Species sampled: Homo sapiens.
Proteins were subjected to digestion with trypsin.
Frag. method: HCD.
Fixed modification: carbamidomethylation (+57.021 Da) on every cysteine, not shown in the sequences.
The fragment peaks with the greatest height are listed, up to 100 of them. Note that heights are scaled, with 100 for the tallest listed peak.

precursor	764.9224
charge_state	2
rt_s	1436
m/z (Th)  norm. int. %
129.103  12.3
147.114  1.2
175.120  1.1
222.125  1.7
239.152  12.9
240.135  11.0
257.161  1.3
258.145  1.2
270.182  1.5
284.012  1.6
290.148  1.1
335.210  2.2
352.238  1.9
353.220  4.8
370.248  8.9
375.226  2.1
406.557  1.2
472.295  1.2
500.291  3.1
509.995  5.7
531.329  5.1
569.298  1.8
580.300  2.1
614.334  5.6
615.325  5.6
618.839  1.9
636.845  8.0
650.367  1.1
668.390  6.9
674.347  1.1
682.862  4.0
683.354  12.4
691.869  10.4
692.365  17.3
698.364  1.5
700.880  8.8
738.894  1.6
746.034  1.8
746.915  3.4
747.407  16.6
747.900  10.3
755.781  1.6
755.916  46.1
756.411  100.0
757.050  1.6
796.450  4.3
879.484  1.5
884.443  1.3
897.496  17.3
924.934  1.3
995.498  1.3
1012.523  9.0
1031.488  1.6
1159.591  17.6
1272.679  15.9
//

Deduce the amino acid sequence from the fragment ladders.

Precursor m/z = 764.9224, charge = 2+, neutral mass = 1527.830 Da.

y series, read from the C-terminus, starting from water plus a proton (19.018):
y1 147.114: +128.096 = K
y3 375.226: +228.112 = a gap that could be D + L/I, or E + V, or M + P
y4 531.329: +156.103 = R
y5 668.390: +137.061 = H
y6 796.450: +128.060 = Q
y7 897.496: +101.046 = T
y8 1012.523: +115.027 = D
y9 1159.591: +147.068 = F
y10 1272.679: +113.088 = L/I
Step from the final y ion to the whole peptide (MH+): 256.16 = a gap that could be K + Q

The b-ion series, read from the N-terminus, with a start of 1.007 (one proton):
b2 257.161: +256.154 = a gap that could be K + Q
b3 370.248: +113.087 = L/I

Result: [256.154]LFDTQHR[228.112]K, incomplete where a mass is shown. Leu and Ile weigh the same, so both are written L.

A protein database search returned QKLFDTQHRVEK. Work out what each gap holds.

256.154 Da is QK, whose residues add up to 256.154.
228.112 Da is VE, whose residues add up to 228.111.
The whole peptide comes to 1527.816 Da, against 1527.830 measured.

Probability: 0.99
Annotated peaks: y1 +K 147.114; y3 +VE 375.226; y4 +R 531.329; y5 +H 668.390; y6 +Q 796.450; y7 +T 897.496; y8 +D 1012.523; y9 +F 1159.591; y9++ 580.300; y10 +L 1272.679; y10++ 636.845; b2 +QK 257.161; b3 +L 370.248; b11++ 691.869; y1-H2O 129.103; y2-H2O 258.145; y7-H2O 879.484; y8-NH3 995.498; b2-H2O 239.152; b2-NH3 240.135; b3-H2O 352.238; b3-NH3 353.220; b4-NH3 500.291; b5-H2O 614.334; b5-NH3 615.325; b9-NH3++ 569.298; b10-NH3++ 618.839; b11-H2O++ 682.862; b11-NH3++ 683.354; precursor-H2O++ 755.916; precursor-NH3++ 756.411; b11++ iso1 692.365